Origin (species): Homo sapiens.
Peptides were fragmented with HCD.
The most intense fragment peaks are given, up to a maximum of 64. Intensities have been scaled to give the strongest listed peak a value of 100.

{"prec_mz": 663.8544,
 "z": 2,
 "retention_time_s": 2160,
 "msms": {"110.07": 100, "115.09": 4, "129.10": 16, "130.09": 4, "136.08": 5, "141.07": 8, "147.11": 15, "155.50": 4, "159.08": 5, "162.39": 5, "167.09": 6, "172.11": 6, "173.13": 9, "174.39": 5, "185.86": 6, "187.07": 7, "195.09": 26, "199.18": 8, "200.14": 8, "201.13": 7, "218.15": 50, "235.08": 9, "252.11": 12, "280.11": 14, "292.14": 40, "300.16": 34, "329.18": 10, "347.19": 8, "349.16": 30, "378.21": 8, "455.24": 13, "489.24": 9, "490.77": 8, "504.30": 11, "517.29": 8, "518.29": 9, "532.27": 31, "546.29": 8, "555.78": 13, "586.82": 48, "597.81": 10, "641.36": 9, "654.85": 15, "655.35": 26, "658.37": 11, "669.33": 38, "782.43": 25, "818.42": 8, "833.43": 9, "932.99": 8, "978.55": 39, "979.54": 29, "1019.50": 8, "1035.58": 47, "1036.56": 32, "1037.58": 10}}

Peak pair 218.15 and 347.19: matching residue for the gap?
Measured gap 129.04 versus residue mass 129.04: a match to glutamate (E).

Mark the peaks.
110.07 -> imm. H, 218.15 -> y2, 586.82 -> y11++, 1035.58 -> y10, 292.14 -> b3, 978.55 -> y9, 669.33 -> y6, 532.27 -> y5, 349.16 -> b4, 655.35 -> precursor-NH3++, 195.09 -> int. GH, 782.43 -> y7, 129.10 -> y1-H2O, 654.85 -> precursor-H2O++, 147.11 -> y1, 455.24 -> b9++, 252.11 -> int. HN, 658.37 -> b7, 329.18 -> y3-H2O, 518.29 -> y10++, 200.14 -> y2-H2O, 347.19 -> y3, 490.77 -> b10++, 201.13 -> y2-NH3, 167.09 -> int. GH-CO, 130.09 -> y1-NH3

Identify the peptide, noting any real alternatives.
PGHGPVIHNAEAK (99%)

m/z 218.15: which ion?
Ion: y2. m/z: 218.15. Corresponds to the last 2 residues (AK), charge 1+.

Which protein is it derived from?
Endoribonuclease LACTB2 (LACTB2, Q53H82), residues 197 to 209.